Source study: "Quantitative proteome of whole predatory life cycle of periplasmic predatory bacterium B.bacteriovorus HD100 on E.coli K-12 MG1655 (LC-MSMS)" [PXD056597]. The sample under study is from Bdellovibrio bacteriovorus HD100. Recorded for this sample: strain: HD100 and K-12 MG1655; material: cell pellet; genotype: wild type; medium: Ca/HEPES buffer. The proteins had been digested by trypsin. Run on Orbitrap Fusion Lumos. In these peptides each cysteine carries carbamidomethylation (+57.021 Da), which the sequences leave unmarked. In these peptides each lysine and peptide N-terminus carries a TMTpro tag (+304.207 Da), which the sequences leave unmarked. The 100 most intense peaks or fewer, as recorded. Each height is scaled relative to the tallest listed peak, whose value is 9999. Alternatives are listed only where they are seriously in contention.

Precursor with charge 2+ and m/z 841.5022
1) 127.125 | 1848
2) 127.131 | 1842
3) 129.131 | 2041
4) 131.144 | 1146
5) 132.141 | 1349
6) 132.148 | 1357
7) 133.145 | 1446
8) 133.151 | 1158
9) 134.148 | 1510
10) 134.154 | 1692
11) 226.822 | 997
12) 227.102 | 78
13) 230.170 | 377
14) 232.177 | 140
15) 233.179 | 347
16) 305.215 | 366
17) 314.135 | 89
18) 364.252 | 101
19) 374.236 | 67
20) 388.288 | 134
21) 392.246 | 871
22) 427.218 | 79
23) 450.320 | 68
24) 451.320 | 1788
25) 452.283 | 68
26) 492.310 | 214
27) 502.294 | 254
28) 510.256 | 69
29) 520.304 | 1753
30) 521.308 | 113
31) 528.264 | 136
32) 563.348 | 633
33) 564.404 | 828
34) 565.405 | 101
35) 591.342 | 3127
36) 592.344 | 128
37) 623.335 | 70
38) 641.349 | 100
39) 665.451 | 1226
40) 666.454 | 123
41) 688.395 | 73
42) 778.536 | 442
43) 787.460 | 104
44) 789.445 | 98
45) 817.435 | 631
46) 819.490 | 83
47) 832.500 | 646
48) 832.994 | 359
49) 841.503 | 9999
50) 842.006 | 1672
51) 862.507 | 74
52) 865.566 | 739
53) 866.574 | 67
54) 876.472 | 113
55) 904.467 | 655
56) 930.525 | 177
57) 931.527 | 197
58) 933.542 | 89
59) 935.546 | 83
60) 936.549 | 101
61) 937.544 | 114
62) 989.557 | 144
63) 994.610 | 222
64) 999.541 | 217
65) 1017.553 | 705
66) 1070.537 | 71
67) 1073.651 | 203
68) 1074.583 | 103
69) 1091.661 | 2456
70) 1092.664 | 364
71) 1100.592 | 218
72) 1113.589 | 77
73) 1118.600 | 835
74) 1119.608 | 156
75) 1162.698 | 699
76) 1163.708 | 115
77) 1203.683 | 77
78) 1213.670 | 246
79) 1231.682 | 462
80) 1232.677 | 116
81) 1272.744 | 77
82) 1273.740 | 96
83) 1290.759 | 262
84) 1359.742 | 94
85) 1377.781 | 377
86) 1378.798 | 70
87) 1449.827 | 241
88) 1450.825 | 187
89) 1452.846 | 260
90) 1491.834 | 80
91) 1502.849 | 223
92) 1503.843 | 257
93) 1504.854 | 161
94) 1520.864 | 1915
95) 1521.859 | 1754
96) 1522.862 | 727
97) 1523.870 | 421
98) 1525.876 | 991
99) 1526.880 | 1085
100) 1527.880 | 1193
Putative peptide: SQAPESLTLK, 99%
Formula: C62[13C]14H130N14[15N]4O23 | Calculated monoisotopic mass: 1680.9907 Da | Mass error: -0.5 ppm | Share of listed intensity explained: 78% | Backbone bonds with an ion: 9 of 9 | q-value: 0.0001 | Species: Bdellovibrio bacteriovorus
Explained peaks: 841.503 -> parent++ | 591.342 -> b3 | 1091.661 -> y7 | 129.131 -> reporter ion | 127.125 -> reporter ion | 127.131 -> reporter ion | 451.320 -> y1 | 520.304 -> b2 | 134.154 -> reporter ion | 842.006 -> parent++ isotope | 134.148 -> reporter ion | 133.145 -> reporter ion | 132.148 -> reporter ion | 132.141 -> reporter ion | 665.451 -> y3 | 133.151 -> reporter ion | 131.144 -> reporter ion | 392.246 -> b1 | 1118.600 -> b8 | 564.404 -> y2 | 865.566 -> y5 | 1017.553 -> b7 | 1162.698 -> y8 | 904.467 -> b6 | 832.500 -> parent-H2O++ | 563.348 -> a3 | 817.435 -> b5 | 1231.682 -> b9 | 778.536 -> y4 | 305.215 -> cleaved tag | 1092.664 -> y7 isotope | 1290.759 -> y9 | 502.294 -> b2-H2O | 1213.670 -> b9-H2O | 994.610 -> y6 | 1100.592 -> b8-H2O | 999.541 -> b7-H2O | 492.310 -> a2 | 1073.651 -> y7-H2O | 1119.608 -> b8 isotope | 989.557 -> a7 | 528.264 -> int PESLT | 592.344 -> b3 isotope | 666.454 -> y3 isotope | 1232.677 -> b9 isotope | 1163.708 -> y8 isotope | 876.472 -> a6 | 521.308 -> b2 isotope | 364.252 -> a1 | 565.405 -> y2 isotope | 641.349 -> int PESLTL | 789.445 -> a5 | 1273.740 -> y9-NH3 | 314.135 -> int PES | 427.218 -> int PESL | 227.102 -> int PE | 1203.683 -> a9 | 1272.744 -> y9-H2O | 688.395 -> b4 | 866.574 -> y5 isotope